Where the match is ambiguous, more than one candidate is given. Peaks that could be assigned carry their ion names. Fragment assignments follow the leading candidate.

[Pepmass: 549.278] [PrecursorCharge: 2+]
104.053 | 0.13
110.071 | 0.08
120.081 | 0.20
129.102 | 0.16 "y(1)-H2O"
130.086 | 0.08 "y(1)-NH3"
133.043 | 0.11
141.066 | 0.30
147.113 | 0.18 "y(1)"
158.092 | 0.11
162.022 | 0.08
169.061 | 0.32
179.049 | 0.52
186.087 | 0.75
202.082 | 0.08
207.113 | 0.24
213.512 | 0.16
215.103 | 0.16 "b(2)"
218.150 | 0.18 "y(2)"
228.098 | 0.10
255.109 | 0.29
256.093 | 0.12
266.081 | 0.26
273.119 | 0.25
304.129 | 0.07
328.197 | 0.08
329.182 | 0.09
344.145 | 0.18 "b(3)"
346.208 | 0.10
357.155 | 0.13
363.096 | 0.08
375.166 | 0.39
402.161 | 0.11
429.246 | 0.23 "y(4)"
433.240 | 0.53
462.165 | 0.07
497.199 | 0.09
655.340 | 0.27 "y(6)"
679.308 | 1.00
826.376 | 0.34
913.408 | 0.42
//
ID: VDEVPEPNAK (confidence 0.90)
Modified residues: none | Monoisotopic mass: 1096.5401 Da | Matched intensity: 16% | Backbone bonds with an ion: 6 of 9 | Observed mass: 1096.541 Da | Residues the ladder does not order: V1-D2, P5-E6, P7-N8

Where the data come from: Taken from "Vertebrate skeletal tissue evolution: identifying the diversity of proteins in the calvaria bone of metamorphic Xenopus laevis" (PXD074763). The sample was sourced from Xenopus laevis. Recorded for this sample: material: calvaria bone (frontoparietal); time: stage NF60 (metamorphic tadpole). The sample was digested using trypsin. Tandem mass spectra were obtained on Q Exactive HF-X. The peak lists were processed by MaxQuant, which moves fragments of known charge to their 1+ m/z.